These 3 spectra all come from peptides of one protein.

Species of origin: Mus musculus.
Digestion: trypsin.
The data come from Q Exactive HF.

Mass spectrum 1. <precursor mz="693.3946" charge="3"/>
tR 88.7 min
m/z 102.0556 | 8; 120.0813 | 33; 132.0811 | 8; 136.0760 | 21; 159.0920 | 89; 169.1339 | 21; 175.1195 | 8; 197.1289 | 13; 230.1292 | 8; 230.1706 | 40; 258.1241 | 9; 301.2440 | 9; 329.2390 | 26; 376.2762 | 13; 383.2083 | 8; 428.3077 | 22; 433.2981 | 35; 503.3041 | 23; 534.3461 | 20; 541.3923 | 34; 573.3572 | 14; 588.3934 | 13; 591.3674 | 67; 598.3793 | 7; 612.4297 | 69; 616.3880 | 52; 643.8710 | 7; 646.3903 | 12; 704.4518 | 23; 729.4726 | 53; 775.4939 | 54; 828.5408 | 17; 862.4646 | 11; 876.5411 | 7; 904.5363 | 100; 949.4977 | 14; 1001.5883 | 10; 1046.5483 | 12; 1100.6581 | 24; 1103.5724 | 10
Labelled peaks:
* 175.1195 = y_1
* 646.3903 = y_6
* 862.4646 = y_8
* 949.4977 = y_9
* 1046.5483 = y_10
* 1103.5724 = y_11
* 329.2390 = b_1
* 503.3041 = b_3
* 616.3880 = b_4
* 729.4726 = b_5
* 828.5408 = b_6
* 598.3793 = b_4-H2O
* 301.2440 = a_1
* 588.3934 = a_4
* 102.0556 = imm E
* 120.0813 = imm F
* 230.1706 = tag ion
Peptide candidates:
1) (tmt)-VSSLLVFGPSSETSLLGR	confident

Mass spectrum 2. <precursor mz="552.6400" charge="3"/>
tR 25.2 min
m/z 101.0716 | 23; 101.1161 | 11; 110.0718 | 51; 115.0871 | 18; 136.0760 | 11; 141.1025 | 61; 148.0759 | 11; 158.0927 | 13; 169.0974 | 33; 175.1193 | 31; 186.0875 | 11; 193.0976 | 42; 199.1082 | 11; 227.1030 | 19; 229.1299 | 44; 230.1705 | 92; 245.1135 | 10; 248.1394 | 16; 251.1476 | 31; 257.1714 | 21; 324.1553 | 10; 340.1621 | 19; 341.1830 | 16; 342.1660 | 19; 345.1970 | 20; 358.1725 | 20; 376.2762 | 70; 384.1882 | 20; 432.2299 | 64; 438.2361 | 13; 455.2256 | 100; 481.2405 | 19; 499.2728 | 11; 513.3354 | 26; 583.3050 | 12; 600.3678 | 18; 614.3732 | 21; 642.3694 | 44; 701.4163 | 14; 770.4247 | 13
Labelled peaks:
* 376.2762 = y_1
* 513.3354 = y_2
* 257.1714 = y_2(2+)
* 600.3678 = y_3
* 701.4163 = y_4
* 345.1970 = b_1
* 432.2299 = b_2
* 642.3694 = b_4
* 770.4247 = b_5
* 499.2728 = y_7-NH3(2+)
* 614.3732 = a_4
* 101.0716 = imm Q
* 110.0718 = imm H
* 230.1705 = tag ion
Peptide candidates:
1) (tmt)-DSPLQGQTSHK(tmt)	probable

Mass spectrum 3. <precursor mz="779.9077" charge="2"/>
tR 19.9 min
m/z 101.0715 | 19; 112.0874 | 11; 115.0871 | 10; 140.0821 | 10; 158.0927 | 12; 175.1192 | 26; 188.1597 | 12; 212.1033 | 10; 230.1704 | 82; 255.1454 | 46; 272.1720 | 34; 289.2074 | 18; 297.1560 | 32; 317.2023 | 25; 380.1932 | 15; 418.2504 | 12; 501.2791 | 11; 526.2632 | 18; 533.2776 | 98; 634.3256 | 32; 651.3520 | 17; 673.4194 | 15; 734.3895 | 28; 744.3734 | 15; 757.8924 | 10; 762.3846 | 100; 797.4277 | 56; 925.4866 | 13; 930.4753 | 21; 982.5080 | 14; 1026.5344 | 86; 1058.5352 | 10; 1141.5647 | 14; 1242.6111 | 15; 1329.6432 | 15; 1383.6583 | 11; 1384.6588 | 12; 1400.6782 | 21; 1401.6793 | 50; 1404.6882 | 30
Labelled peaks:
* 175.1192 = y_1
* 272.1720 = y_2
* 501.2791 = y_4
* 797.4277 = y_7
* 925.4866 = y_8
* 1026.5344 = y_9
* 1141.5647 = y_10
* 1242.6111 = y_11
* 317.2023 = b_1
* 418.2504 = b_2
* 533.2776 = b_3
* 634.3256 = b_4
* 762.3846 = b_5
* 930.4753 = b_7
* 1058.5352 = b_8
* 158.0927 = y_1-NH3
* 255.1454 = y_2-NH3
* 744.3734 = b_5-H2O
* 289.2074 = a_1
* 734.3895 = a_5
* 297.1560 = int(QPA)
* 526.2632 = int(PAQTQ)
* 101.0715 = imm Q
* 112.0874 = imm R-NH3
* 230.1704 = tag ion
Peptide candidates:
1) (tmt)-STDTQPAQTQPR	confident

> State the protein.
Alpha-protein kinase 3 (Alpk3, Q924C5).